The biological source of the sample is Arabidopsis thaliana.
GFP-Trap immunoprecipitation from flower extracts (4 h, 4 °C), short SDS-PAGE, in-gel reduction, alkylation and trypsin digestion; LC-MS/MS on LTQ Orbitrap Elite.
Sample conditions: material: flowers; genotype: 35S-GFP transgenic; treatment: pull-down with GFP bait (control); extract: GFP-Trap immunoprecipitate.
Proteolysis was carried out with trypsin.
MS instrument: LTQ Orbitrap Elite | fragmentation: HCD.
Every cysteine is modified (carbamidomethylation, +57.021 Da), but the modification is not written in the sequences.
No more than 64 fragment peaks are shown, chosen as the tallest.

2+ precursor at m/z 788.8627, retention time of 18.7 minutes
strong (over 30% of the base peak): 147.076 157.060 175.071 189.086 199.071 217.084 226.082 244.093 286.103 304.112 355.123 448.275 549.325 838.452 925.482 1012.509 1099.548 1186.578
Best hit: SSSESSSSSTTTTTVK
Assignment confidence: almost certain, 99%
Calculated mass: 1575.7112 Da
Error: -0.2 ppm
Intensity explained: 89%
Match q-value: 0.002
Observed mass: 1575.711 Da
Order taken from the database: S3-E4, S9-T11, T13-K16
What each peak is:
448.28 y4
549.33 y5
838.45 y8
925.48 y9
1012.51 y10
1099.55 y11
1186.58 y12
175.07 b2
157.06 b2-H2O
244.09 b3-H2O
147.08 a2
189.09 int. ST
199.07 int. SE-H2O
217.08 int. SE
286.10 int. SSE-H2O
304.11 int. SSE